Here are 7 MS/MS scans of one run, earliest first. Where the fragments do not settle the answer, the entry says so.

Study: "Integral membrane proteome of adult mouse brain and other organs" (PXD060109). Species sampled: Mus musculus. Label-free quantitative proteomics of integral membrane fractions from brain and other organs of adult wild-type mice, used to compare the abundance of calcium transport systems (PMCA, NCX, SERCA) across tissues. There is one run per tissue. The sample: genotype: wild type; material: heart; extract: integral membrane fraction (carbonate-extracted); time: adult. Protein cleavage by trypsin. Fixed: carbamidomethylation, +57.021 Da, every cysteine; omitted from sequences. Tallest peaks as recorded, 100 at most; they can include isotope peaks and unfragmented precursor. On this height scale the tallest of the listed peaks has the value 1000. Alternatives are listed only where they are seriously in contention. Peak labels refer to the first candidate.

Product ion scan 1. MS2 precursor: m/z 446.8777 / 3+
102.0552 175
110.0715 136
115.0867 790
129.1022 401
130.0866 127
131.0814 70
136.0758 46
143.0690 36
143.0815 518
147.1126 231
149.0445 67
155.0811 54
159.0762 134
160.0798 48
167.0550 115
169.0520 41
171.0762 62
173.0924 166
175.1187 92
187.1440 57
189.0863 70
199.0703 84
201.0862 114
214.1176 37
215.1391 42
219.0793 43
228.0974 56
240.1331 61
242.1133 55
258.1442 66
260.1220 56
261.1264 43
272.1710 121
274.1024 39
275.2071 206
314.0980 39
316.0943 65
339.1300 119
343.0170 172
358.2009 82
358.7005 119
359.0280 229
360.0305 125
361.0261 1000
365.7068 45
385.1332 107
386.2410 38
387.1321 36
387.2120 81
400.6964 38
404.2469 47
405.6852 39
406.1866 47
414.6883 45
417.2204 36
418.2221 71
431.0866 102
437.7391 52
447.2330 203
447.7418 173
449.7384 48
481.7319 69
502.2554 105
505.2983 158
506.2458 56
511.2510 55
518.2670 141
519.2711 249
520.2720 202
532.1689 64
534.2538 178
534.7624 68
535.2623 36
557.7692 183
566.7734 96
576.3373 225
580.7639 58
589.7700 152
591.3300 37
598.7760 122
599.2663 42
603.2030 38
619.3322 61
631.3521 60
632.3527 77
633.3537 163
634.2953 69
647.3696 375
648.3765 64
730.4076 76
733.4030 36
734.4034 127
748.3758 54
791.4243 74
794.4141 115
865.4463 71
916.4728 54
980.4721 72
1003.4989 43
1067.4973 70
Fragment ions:
147.1126,y(1)
275.2071,y(2)
404.2469,y(3)
505.2983,y(4)
576.3373,y(5)
647.3696,y(6)
794.4141,y(7)
865.4463,y(8)
980.4721,y(9)
1067.4973,y(10)
534.2538,y(10)++
598.7760,y(11)++
634.2953,y(12)++
143.0815,b(2)
129.1022,y(1)-H2O
130.0866,y(1)-NH3
386.2410,y(3)-H2O
730.4076,y(7)-CH4SO
916.4728,y(9)-CH4SO
481.7319,y(9)-H2O++
1003.4989,y(10)-CH4SO
502.2554,y(10)-CH4SO++
566.7734,y(11)-CH4SO++
589.7700,y(11)-H2O++
115.0867,a(2)
274.1024,int(SS[+27.9949]A)
102.0552,Imm-E
648.3765,y(6) iso1
Proposed peptide: AAESS[+27.9949]AM[+15.9949]AATEKK
Match confidence: 0.80
Not ruled out: AAES[+27.9949]SAM[+15.9949]AATEKK, probability 0.05
The peaks do not settle the modification site.
Taxon: Mus musculus

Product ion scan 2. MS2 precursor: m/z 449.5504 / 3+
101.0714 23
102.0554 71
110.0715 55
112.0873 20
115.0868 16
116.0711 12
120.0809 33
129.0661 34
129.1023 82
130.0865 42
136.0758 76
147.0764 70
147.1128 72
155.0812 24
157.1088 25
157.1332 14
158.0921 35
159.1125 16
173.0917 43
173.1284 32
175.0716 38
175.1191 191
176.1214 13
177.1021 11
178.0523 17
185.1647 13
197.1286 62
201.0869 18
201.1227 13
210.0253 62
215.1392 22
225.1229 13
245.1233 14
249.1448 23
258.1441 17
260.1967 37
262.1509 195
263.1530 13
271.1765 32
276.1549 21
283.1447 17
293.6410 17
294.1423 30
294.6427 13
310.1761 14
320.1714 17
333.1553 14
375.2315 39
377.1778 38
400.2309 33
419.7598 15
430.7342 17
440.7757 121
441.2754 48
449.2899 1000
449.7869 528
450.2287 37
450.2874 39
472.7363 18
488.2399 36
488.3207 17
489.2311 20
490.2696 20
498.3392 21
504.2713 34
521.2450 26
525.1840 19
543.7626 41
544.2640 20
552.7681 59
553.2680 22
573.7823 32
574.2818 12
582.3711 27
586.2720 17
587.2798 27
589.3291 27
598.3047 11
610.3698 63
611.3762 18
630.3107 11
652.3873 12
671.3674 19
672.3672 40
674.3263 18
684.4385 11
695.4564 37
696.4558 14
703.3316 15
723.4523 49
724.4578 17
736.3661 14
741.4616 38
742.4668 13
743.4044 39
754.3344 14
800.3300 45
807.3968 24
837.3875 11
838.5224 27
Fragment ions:
175.1191,y(1)
262.1509,y(2)
377.1778,y(3)
589.3291,y(5)
736.3661,y(6)
807.3968,y(7)
472.7363,y(8)++
630.3107,y(11)++
175.0716,b(2)
157.1088,y(1)-H2O
158.0921,y(1)-NH3
245.1233,y(2)-NH3
672.3672,y(6)-CH4SO
743.4044,y(7)-CH4SO
521.2450,y(9)-H2O++
598.3047,y(11)-CH4SO++
147.0764,a(2)
110.0715,Imm-H
112.0873,Imm-R-NH3
176.1214,y(1) iso1
263.1530,y(2) iso1
Proposed peptide: SSLS[+27.9949]HAM[+15.9949]VIDSR
Match confidence: 0.85
Not ruled out: none
Taxon: Mus musculus
Residues the ladder does not order: L3-S4, V8-I9

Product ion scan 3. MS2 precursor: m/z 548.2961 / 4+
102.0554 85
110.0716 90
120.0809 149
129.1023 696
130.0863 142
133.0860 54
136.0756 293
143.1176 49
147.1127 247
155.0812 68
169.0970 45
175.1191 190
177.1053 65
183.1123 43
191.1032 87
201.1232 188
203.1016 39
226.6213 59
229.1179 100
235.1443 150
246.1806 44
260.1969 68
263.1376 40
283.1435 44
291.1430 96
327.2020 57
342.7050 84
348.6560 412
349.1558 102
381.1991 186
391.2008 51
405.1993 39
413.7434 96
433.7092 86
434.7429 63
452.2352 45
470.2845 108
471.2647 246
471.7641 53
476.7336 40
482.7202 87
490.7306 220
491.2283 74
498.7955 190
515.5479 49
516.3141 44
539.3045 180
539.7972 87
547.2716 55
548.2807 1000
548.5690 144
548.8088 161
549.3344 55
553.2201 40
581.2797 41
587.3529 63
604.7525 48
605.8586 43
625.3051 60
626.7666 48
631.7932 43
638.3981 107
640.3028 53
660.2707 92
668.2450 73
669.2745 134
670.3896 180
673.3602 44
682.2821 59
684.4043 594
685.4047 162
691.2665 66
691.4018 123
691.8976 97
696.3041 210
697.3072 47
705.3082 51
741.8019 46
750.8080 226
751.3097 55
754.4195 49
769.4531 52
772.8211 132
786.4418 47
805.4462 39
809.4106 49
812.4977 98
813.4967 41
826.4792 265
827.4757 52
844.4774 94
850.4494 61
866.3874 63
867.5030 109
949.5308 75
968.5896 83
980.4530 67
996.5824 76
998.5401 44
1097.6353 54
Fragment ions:
175.1191,y(1)
516.3141,y(4)
587.3529,y(5)
684.4043,y(6)
342.7050,y(6)++
812.4977,y(7)
968.5896,y(9)
1097.6353,y(10)
605.8586,y(11)++
805.4462,y(15)++
381.1991,b(3)
191.1032,b(3)++
452.2352,b(4)
226.6213,b(4)++
581.2797,b(5)
291.1430,b(5)++
696.3041,b(6)
348.6560,b(6)++
405.1993,b(7)++
433.7092,b(8)++
980.4530,b(9)
490.7306,b(9)++
640.3028,b(12)++
631.7932,b(12)-NH3++
102.0554,Imm-E
110.0716,Imm-H
349.1558,b(6)++ iso1
491.2283,b(9)++ iso1
685.4047,y(6) iso1
697.3072,b(6) iso1
813.4967,y(7) iso1
Proposed peptide: RSHAEDLGNLEGVKPAVLT[+27.9949]R
Match confidence: 0.85
Not ruled out: none
Taxon: Mus musculus
Residues the ladder does not order: R1-H3, V17-T19

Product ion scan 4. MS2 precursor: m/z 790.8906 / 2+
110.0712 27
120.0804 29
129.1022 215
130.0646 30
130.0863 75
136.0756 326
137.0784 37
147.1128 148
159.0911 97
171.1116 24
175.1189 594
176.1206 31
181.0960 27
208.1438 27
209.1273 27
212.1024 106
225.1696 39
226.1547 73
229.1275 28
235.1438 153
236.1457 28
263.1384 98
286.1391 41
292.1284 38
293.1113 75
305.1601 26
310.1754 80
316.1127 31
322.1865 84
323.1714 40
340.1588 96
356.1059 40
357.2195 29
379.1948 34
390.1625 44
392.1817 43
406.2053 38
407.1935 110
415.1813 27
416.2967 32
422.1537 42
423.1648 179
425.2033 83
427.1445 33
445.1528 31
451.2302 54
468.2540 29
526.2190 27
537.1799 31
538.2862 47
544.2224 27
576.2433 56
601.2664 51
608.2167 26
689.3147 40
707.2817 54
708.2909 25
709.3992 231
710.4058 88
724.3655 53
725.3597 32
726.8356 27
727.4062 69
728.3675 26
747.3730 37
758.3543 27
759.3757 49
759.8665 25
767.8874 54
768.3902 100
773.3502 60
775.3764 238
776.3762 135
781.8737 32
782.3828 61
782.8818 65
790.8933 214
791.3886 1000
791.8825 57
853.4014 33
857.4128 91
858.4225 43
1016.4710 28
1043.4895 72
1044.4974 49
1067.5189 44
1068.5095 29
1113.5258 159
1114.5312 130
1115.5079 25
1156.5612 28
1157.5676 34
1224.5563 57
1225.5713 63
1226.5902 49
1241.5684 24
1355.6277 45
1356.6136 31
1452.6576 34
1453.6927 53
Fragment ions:
147.1128,y(1)
310.1754,y(2)
425.2033,y(3)
538.2862,y(4)
724.3655,y(5)
853.4014,y(6)
1016.4710,y(7)
1113.5258,y(8)
1241.5684,y(9)
1355.6277,y(10)
1452.6576,y(11)
726.8356,y(11)++
226.1547,b(2)
468.2540,b(4)
728.3675,b(6)
857.4128,b(7)
1043.4895,b(8)
1156.5612,b(9)
129.1022,y(1)-H2O
130.0863,y(1)-NH3
407.1935,y(3)-H2O
1224.5563,y(9)-NH3
208.1438,b(2)-H2O
209.1273,b(2)-NH3
322.1865,b(3)-H2O
323.1714,b(3)-NH3
451.2302,b(4)-NH3
781.8737,precursor-H2O++
782.3828,precursor-NH3++
790.8933,precursor++
340.1588,int(PNQ)
390.1625,int(PYE)
392.1817,int(IS[+27.9949]Y)
576.2433,int(PYEW)
136.0756,Imm-Y
159.0911,Imm-W
137.0784,Imm-Y iso1
782.8818,precursor-NH3++ iso1
858.4225,b(7) iso1
1044.4974,b(8) iso1
1114.5312,y(8) iso1
1157.5676,b(9) iso1
Proposed peptide: KPNQPYEWIS[+27.9949]YK
Match confidence: 0.90
Not ruled out: none
Taxon: Mus musculus
Residues the ladder does not order: none

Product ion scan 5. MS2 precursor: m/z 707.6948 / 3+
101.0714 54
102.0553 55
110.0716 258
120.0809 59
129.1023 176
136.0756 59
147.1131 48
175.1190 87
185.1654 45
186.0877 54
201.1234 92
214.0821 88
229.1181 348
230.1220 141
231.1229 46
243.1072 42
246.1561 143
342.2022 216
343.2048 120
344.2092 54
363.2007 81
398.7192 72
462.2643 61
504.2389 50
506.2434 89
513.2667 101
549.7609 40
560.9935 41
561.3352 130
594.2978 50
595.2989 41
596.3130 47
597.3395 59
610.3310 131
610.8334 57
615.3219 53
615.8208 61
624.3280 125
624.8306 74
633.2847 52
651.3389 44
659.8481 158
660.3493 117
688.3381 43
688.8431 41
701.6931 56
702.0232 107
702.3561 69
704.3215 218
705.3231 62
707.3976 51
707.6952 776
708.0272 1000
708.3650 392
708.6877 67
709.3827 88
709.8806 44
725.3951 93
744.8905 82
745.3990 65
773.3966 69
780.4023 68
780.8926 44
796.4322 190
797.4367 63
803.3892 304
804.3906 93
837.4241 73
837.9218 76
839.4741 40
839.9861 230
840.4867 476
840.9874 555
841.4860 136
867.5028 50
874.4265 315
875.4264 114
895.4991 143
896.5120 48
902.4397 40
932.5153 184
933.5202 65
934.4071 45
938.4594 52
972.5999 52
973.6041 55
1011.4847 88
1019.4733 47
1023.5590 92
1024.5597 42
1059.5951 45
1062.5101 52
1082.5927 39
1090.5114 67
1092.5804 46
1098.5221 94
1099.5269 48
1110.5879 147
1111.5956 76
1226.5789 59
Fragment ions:
175.1190,y(1)
246.1561,y(2)
504.2389,y(4)
633.2847,y(5)
704.3215,y(6)
803.3892,y(7)
874.4265,y(8)
1011.4847,y(9)
506.2434,y(9)++
1098.5221,y(10)
549.7609,y(10)++
1226.5789,y(11)
597.3395,b(5)
725.3951,b(6)
363.2007,b(6)++
796.4322,b(7)
398.7192,b(7)++
895.4991,b(8)
1023.5590,b(9)
1110.5879,b(10)
624.3280,b(11)++
659.8481,b(12)++
709.3827,b(13)++
938.4594,b(17)++
1092.5804,b(10)-H2O
615.3219,b(11)-H2O++
615.8208,b(11)-NH3++
651.3389,b(12)-NH3++
867.5028,a(8)
1082.5927,a(10)
701.6931,precursor-H2O+++
702.0232,precursor-NH3+++
707.6952,precursor+++
101.0714,Imm-Q
102.0553,Imm-E
110.0716,Imm-H
624.8306,b(11)++ iso1
660.3493,b(12)++ iso1
702.3561,precursor-NH3+++ iso1
705.3231,y(6) iso1
708.0272,precursor+++ iso1
708.3650,precursor+++ iso2
709.8806,b(13)++ iso1
797.4367,b(7) iso1
804.3906,y(7) iso1
875.4264,y(8) iso1
1024.5597,b(9) iso1
1099.5269,y(10) iso1
1111.5956,b(10) iso1
Proposed peptide: [+27.9949]-LRGIEQAVQSHAVAEEEAR
Match confidence: 0.35
Not ruled out: none

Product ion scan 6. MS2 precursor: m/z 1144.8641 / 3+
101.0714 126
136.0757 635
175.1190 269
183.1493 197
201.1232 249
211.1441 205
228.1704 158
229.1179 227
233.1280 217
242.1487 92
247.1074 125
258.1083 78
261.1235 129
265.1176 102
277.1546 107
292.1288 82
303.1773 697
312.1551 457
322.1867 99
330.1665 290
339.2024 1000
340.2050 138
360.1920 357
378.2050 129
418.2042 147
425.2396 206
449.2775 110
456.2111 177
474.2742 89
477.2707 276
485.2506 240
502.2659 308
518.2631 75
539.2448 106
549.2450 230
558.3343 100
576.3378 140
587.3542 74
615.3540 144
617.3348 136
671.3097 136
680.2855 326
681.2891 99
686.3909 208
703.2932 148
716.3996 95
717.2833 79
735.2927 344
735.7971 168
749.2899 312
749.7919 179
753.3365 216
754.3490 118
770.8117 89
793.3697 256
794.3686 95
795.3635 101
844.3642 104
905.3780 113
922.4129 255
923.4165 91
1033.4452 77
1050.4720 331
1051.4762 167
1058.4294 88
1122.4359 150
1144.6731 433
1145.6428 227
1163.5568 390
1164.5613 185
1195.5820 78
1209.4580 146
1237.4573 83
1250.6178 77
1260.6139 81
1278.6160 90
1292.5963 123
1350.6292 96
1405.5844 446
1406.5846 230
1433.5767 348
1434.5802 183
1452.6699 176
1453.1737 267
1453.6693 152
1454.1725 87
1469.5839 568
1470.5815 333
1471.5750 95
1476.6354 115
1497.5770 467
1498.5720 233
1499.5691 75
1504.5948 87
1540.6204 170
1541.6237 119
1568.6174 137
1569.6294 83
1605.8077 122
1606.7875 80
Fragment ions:
175.1190,y(1)
322.1867,y(2)
485.2506,y(3)
671.3097,y(5)
905.3780,y(7)
1122.4359,y(9)
1209.4580,y(10)
1469.5839,y(12)
735.2927,y(12)++
1540.6204,y(13)
770.8117,y(13)++
265.1176,b(2)
378.2050,b(3)
477.2707,b(4)
576.3378,b(5)
1278.6160,b(13)
754.3490,y(6)-CH4SO
1058.4294,y(9)-CH4SO
1405.5844,y(12)-CH4SO
703.2932,y(12)-CH4SO++
247.1074,b(2)-H2O
360.1920,b(3)-H2O
558.3343,b(5)-H2O
716.3996,b(7)-H2O
1260.6139,b(13)-H2O
449.2775,a(4)
1250.6178,a(13)
258.1083,int(DAA)
339.2024,int(PLQ)
502.2659,int(PLQY)
101.0714,Imm-Q
136.0757,Imm-Y
340.2050,int(PLQ) iso1
735.7971,y(12)++ iso1
1406.5846,y(12)-CH4SO iso1
1470.5815,y(12) iso1
1471.5750,y(12) iso2
1541.6237,y(13) iso1
Proposed peptide: YTIVVSATAS[+27.9949]DAAPLQYLAPYSGCSM[+15.9949]GEYFR
Match confidence: 0.30
Not ruled out: YTIVVSATASDAAPLQYLAPYS[+27.9949]GCSM[+15.9949]GEYFR, probability 0.05
The peaks do not settle the modification site.

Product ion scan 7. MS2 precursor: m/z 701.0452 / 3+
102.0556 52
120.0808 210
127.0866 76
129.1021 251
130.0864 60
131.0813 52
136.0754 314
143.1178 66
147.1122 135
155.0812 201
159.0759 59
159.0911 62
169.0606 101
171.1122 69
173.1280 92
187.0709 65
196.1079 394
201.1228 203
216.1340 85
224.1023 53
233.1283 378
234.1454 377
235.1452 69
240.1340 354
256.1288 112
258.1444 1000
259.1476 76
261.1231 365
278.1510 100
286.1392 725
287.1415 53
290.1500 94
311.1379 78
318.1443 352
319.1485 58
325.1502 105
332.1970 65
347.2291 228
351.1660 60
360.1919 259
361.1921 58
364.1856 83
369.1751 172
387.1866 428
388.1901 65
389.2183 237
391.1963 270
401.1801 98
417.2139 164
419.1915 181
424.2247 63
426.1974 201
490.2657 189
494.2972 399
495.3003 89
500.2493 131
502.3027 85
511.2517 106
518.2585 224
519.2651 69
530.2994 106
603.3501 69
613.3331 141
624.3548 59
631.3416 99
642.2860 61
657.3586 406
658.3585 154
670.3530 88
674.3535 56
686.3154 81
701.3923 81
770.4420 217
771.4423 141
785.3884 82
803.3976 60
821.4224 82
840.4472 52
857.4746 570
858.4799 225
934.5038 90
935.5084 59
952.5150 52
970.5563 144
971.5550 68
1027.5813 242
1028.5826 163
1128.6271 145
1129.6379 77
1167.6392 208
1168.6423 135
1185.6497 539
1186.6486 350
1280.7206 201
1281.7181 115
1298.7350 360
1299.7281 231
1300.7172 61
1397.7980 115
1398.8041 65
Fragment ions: no assignments
Proposed peptide: no reliable match